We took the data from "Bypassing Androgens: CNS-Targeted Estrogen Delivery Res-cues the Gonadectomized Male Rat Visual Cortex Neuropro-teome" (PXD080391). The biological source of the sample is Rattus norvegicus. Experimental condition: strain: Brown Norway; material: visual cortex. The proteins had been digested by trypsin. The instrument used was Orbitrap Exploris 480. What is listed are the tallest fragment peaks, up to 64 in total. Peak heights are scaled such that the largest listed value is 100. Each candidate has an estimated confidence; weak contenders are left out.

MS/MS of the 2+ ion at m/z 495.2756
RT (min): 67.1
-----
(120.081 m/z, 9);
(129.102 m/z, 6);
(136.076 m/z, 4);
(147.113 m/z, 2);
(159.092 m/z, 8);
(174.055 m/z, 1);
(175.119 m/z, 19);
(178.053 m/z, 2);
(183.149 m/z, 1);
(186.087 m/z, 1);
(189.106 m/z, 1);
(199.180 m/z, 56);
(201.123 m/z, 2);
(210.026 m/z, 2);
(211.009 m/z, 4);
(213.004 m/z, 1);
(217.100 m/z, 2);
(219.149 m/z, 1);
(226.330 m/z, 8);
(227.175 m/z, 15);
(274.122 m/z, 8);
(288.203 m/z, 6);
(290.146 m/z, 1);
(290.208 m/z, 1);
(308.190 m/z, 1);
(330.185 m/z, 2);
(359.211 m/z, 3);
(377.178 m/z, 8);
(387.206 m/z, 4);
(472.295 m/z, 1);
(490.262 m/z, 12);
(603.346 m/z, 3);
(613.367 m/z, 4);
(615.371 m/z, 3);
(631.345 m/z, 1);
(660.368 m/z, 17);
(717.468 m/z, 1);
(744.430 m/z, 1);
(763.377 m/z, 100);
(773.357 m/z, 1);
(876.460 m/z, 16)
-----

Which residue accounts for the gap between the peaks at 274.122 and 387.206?
The separation is 113.084, consistent with leucine or isoleucine (L/I) at residue mass 113.084.

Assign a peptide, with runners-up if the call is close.
  WSLLLSDR (0.99)

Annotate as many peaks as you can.
159.092 immonium W
175.119 y1
274.122 b2
290.146 y2
359.211 a3
377.178 y3
387.206 b3
490.262 y4
603.346 y5
613.367 b5

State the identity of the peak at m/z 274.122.
Identity of m/z 274.122: b2 - the first 2 residues (WS), charge 1+.

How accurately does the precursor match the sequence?
The calculated m/z is 495.2744, so the error is +2.5 ppm.